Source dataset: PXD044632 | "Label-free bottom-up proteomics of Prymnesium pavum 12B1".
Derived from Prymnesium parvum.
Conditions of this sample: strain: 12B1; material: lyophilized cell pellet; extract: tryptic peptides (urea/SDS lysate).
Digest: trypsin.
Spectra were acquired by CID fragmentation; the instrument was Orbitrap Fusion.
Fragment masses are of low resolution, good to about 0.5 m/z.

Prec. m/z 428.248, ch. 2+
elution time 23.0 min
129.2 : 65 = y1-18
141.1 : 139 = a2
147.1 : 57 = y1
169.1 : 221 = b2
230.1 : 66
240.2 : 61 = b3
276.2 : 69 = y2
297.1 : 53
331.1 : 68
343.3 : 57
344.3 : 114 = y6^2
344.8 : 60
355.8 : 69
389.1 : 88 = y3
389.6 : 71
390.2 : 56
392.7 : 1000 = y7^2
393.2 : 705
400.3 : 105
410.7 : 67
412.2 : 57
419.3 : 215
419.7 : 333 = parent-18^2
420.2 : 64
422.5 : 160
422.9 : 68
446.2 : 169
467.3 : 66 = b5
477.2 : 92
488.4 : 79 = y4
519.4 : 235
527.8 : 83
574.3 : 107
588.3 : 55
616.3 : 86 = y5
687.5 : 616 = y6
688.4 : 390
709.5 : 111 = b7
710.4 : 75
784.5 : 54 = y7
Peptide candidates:
1) APAQVLEK | very strong
Modifications: none
Calculated mass: 854.4862 Da
Share of listed intensity explained: 50%
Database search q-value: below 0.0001
From protein: valine--tRNA ligase (AB1Y20_012672, A0AB34IJ22)
Precursor neutral mass: 854.481 Da
Order not fixed by the main ion series: none